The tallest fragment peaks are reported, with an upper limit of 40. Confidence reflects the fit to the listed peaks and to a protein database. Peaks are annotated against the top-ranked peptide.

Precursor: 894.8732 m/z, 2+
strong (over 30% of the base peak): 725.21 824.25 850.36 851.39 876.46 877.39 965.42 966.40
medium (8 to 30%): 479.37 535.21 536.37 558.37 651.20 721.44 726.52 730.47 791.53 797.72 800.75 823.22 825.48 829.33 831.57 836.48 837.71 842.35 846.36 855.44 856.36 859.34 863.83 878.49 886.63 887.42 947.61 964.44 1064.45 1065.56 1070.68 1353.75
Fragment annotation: {"535.21": "y5", "850.36": "y8 +PAF", "965.42": "y9 +D", "1064.45": "y10 +V", "725.21": "b6", "824.25": "b7 +V", "851.39": "y8 iso1", "966.40": "y9 iso1"}
Interpretation: [Acetyl]-M[Oxidation]EGSDFVDPAFSSGER - fairly confident
PTMs: acetylation on the N-terminus and oxidation on M1; Elemental formula: C75H109N19O30S; Monoisotopic mass: 1787.7308 Da; Mass error: +0.6 ppm; Backbone bonds with an ion: 4 of 15; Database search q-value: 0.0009; Source protein: Host cell factor (Hcf, Q9V4C8); Location: 1-16; Protein's organism: Drosophila melanogaster; Observed mass: 1787.732 Da; Order not shown by the fragments: M1-F6, P9-F11, S12-R16

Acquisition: Sampled organism(s): Drosophila melanogaster. The sample: material: embryo nuclear extract; time: 12 to 24 h embryos; treatment: bait Ez and jing (split-tag); genotype: split-tag transgenic line; method: split-tag affinity purification. Digestion of the proteins employed trypsin. For these spectra the fragmentation method was CID. Fragment tolerance: 0.5 m/z.